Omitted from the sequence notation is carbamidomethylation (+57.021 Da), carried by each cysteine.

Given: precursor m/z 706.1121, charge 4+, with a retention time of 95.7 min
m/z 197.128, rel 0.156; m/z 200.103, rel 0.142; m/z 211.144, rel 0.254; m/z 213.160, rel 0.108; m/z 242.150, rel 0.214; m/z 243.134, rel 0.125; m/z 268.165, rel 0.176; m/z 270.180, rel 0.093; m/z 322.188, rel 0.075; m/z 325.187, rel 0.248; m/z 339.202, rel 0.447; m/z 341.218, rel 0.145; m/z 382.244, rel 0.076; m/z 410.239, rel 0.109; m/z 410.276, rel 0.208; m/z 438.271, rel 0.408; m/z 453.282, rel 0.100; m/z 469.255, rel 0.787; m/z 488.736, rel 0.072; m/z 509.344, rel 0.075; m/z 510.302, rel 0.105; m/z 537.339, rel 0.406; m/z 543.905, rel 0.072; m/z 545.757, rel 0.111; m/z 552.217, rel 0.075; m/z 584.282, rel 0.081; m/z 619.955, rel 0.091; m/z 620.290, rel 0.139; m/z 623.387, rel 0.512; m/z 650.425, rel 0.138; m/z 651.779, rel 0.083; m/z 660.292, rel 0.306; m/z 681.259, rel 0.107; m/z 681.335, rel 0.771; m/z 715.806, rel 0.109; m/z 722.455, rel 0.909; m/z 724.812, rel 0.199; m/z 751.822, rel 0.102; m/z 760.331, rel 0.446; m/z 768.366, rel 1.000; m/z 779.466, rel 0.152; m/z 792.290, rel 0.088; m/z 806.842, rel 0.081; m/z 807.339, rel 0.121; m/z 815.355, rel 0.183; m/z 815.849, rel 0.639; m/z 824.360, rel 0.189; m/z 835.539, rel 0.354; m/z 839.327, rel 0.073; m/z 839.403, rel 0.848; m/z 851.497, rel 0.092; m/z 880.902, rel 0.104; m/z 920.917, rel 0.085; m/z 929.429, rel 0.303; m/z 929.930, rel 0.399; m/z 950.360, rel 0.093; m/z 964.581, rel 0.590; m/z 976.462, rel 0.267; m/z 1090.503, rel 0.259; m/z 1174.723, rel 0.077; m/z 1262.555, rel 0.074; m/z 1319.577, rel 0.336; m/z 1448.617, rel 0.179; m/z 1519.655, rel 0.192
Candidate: GKPVAGIVIEPIQAEGGDNHASPDFFR
Estimated probability: 99%
Modifications: none
Theoretical neutral mass: 2820.4195 Da
Error: -0.1 ppm
Explained intensity: 91%
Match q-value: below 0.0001
Stretches of unproven order: G1-V4, G17-D18, F26-R27
Labelled peaks: [(197.128, "internal PV"), (200.103, "internal QA"), (211.144, "internal PI"), (213.160, "internal IV"), (242.150, "internal IQ"), (243.134, "internal IE"), (268.165, "internal PVA"), (270.180, "internal GIV"), (322.188, "y2"), (325.187, "internal PVAG"), (339.202, "internal PIQ"), (341.218, "internal VAGI"), (382.244, "b4"), (410.239, "internal PIQA"), (438.271, "internal PVAGI"), (453.282, "b5"), (469.255, "y3"), (488.736, "y8 2+"), (510.302, "b6"), (537.339, "internal PVAGIV"), (545.757, "y9 2+"), (584.282, "y4"), (619.955, "y17 3+"), (620.290, "y17 3+ isotope"), (623.387, "b7"), (651.779, "y12-NH3 2+"), (660.292, "y12 2+"), (681.335, "y5"), (715.806, "y13-H2O 2+"), (722.455, "b8"), (724.812, "y13 2+"), (751.822, "y14-NH3 2+"), (760.331, "y14 2+"), (768.366, "y6"), (815.355, "y15-H2O 2+"), (815.849, "y15-NH3 2+"), (824.360, "y15 2+"), (835.539, "b9"), (839.403, "y7"), (880.902, "y16 2+"), (920.917, "y17-NH3 2+"), (929.429, "y17 2+"), (929.930, "y17 2+ isotope"), (964.581, "b10"), (976.462, "y8"), (1090.503, "y9"), (1174.723, "b12"), (1262.555, "y11"), (1319.577, "y12"), (1448.617, "y13"), (1519.655, "y14")]

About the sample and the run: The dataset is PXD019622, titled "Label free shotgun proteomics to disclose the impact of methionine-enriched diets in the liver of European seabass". The sample was prepared from Dicentrarchus labrax. For digestion, trypsin was used. MS used: Q Exactive.